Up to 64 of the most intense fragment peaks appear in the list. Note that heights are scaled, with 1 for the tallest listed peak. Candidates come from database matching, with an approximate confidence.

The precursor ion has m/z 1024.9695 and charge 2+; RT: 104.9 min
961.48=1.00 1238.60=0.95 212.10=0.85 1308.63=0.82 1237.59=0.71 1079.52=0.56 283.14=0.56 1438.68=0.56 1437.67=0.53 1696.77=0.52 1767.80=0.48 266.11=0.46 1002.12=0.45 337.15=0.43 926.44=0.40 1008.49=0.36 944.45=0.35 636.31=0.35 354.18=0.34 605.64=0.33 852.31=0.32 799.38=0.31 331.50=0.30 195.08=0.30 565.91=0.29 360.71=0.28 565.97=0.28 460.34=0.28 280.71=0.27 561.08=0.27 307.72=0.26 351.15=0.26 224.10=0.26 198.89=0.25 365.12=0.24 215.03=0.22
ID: NPAAEEEASAAENQYWIR
How sure: good, 90%
Other candidates: none
Formula: C88H129N25O32 | Monoisotopic mass: 2047.9235 Da | Bond coverage: 8 of 17 | Organism: Chlorobaculum tepidum | Precursor neutral mass: 2047.924 Da | Stretches of unproven order: N1-P2, S9-A10, E12-R18
Ion assignments:
961.48=1.00(none) 1238.60=0.95(y10 M+1) 212.10=0.85(b2) 1308.63=0.82(y11) 1237.59=0.71(y10) 1079.52=0.56(y8) 283.14=0.56(b3) 1438.68=0.56(y12 M+1) 1437.67=0.53(y12) 1696.77=0.52(none) 1767.80=0.48(none) 266.11=0.46(b3-NH3) 1002.12=0.45(none) 337.15=0.43(b4-NH3) 926.44=0.40(none) 1008.49=0.36(y7) 944.45=0.35(none) 636.31=0.35(none) 354.18=0.34(b4) 605.64=0.33(none) 852.31=0.32(none) 799.38=0.31(none) 331.50=0.30(none) 195.08=0.30(b2-NH3) 565.91=0.29(none) 360.71=0.28(none) 565.97=0.28(none) 460.34=0.28(none) 280.71=0.27(none) 561.08=0.27(none) 307.72=0.26(none) 351.15=0.26(none) 224.10=0.26(none) 198.89=0.25(none) 365.12=0.24(none) 215.03=0.22(none)

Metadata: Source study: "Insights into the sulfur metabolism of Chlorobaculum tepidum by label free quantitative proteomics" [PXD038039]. Species: Chlorobaculum tepidum TLS. Conditions of this sample: material: whole cell lysate; time: 40 hours post incubation. Protein digestion was performed with trypsin. Fragmentation type: HCD.